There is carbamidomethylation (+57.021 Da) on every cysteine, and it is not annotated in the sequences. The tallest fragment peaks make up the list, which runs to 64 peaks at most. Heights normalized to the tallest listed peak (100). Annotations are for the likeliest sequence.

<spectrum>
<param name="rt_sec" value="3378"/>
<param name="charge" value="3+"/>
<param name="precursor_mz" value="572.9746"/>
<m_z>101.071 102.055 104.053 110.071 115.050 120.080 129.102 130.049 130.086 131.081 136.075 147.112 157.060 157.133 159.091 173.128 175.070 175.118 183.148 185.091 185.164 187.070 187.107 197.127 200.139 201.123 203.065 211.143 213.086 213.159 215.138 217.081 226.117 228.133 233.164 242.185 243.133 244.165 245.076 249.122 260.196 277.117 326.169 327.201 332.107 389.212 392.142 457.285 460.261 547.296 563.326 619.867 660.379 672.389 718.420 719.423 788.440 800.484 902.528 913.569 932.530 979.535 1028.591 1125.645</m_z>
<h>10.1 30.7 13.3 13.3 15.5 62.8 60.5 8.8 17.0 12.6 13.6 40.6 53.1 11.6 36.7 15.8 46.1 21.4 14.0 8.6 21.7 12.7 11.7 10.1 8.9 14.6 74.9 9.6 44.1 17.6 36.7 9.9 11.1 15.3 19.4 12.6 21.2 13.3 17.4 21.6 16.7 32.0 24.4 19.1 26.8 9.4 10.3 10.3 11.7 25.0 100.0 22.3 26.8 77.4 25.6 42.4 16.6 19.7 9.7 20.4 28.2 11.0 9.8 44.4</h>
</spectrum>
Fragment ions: y1 +K 147.11; y2 +L 260.20; y6 672.39; y7 +K 800.48; y8 +I 913.57; y8++ 457.29; y9 +D 1028.59; y10 +P 1125.65; y10++ 563.33; y11++ +L 619.87; b2 +SD 203.07; b3 +E 332.11; y1-H2O 129.10; y1-NH3 130.09; y2-H2O 242.19; y4-NH3++ 215.14; a2 175.07; internal-LP-CO 183.15; internal-PD-CO 185.09; internal-VL-CO 185.16; internal-SV 187.11; internal-LP 211.14; internal-PD 213.09; internal-VL 213.16; internal-ES 217.08; internal-DE 245.08; internal-EF-CO 249.12; internal-EF 277.12; internal-LPD 326.17; internal-DEF 392.14; E immonium 102.06; F immonium 120.08
Candidate sequences:
1) SDEFLPDIKPESVLK (confident, 99%)
Modifications: none
Error: +2.2 ppm
Share of listed intensity explained: 63%
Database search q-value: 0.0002
Protein: Uncharacterized protein LOC116292547 isoform X1 (LOC116292547, A0A6P8HLD4)
Specificity: one end was not made by the enzyme

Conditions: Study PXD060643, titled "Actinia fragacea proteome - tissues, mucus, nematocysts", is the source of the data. Sample source (organism): Actinia fragacea. Experimental condition: extract: SDT buffer protein extract, trypsin digest. The proteins had been digested by trypsin. Acquisition was done on Q Exactive HF.